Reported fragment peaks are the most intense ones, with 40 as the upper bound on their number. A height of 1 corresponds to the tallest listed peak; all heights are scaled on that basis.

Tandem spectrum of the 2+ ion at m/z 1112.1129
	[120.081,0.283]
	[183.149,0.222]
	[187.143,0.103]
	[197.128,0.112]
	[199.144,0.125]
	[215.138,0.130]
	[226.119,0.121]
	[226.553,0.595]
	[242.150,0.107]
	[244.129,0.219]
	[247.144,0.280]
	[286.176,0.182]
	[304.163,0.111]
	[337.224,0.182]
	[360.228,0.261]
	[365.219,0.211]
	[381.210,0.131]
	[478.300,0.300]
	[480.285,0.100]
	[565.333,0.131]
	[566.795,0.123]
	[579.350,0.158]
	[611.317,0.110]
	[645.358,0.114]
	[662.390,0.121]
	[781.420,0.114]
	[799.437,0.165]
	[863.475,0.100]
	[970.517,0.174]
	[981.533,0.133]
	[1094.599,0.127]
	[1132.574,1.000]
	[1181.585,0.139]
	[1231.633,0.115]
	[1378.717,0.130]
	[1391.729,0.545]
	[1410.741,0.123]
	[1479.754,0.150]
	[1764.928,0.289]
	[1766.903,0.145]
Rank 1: FVLVPWAGVNGLPIDLLDER
Assignment confidence: 45%
Also possible: FVLVPWAGVNGLPLDLLDER (prob. 45%)
Fragment annotation, assuming the first:
	[120.081,0.283] = imm(F)
	[183.149,0.222] = n/a
	[187.143,0.103] = n/a
	[197.128,0.112] = n/a
	[199.144,0.125] = n/a
	[215.138,0.130] = n/a
	[226.119,0.121] = n/a
	[226.553,0.595] = n/a
	[242.150,0.107] = n/a
	[244.129,0.219] = n/a
	[247.144,0.280] = b2
	[286.176,0.182] = n/a
	[304.163,0.111] = y2
	[337.224,0.182] = n/a
	[360.228,0.261] = b3
	[365.219,0.211] = n/a
	[381.210,0.131] = n/a
	[478.300,0.300] = n/a
	[480.285,0.100] = n/a
	[565.333,0.131] = n/a
	[566.795,0.123] = n/a
	[579.350,0.158] = n/a
	[611.317,0.110] = n/a
	[645.358,0.114] = y5
	[662.390,0.121] = n/a
	[781.420,0.114] = n/a
	[799.437,0.165] = n/a
	[863.475,0.100] = n/a
	[970.517,0.174] = y8
	[981.533,0.133] = n/a
	[1094.599,0.127] = n/a
	[1132.574,1.000] = n/a
	[1181.585,0.139] = n/a
	[1231.633,0.115] = n/a
	[1378.717,0.130] = n/a
	[1391.729,0.545] = n/a
	[1410.741,0.123] = y13
	[1479.754,0.150] = n/a
	[1764.928,0.289] = y16
	[1766.903,0.145] = n/a

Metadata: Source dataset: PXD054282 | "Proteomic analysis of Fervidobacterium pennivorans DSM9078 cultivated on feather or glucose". Sample species: Fervidobacterium pennivorans DSM 9078. The sample: strain: DSM 9078; genome: CP003260. Proteolysis was carried out with trypsin. Acquisition instrument: Orbitrap Exploris 480.